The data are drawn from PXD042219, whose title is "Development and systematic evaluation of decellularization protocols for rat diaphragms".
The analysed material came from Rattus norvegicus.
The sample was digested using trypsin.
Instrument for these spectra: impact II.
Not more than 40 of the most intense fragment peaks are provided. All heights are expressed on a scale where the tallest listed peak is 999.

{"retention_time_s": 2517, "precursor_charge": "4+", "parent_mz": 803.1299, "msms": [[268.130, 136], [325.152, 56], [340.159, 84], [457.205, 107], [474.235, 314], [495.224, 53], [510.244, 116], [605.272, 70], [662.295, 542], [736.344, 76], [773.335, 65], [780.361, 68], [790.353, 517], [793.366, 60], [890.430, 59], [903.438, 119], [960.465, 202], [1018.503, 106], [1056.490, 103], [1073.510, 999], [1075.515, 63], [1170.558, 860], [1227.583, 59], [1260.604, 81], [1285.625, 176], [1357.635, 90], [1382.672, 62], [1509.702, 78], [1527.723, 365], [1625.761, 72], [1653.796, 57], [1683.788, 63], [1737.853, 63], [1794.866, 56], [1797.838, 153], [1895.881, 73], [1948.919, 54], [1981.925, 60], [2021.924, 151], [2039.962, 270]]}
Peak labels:
m/z 474.235: y4+
m/z 605.272: y5+ +M
m/z 662.295: y6+ +G
m/z 790.353: y7+ +Q
m/z 903.438: y8+ +L
m/z 960.465: y9+ +G
m/z 1073.510: y10+ +P[+15.9949]
m/z 1170.558: y11+ +P
m/z 1227.583: y12+ +G
m/z 793.366: y16++
m/z 340.159: b5+
m/z 1260.604: b16+
m/z 1357.635: b17+ +P
m/z 1527.723: b19+ +P[+15.9949]G
m/z 1737.853: b21+ +PP[+15.9949]
m/z 1794.866: b22+ +G
m/z 1895.881: b23+ +T
m/z 2039.962: b25+ +SG
m/z 457.205: y4-NH3+
m/z 773.335: y7-NH3+
m/z 1056.490: y10-NH3+
m/z 1509.702: b19-H2O+
m/z 2021.924: b25-H2O+
m/z 268.130: int. GPP[+15.9949]
m/z 325.152: int. GPP[+15.9949]G
Peptide: GGAGPP[+15.9949]GPEGGKGPAGPP[+15.9949]GPP[+15.9949]GTSGPP[+15.9949]GLQGMP[+15.9949]GER (25%)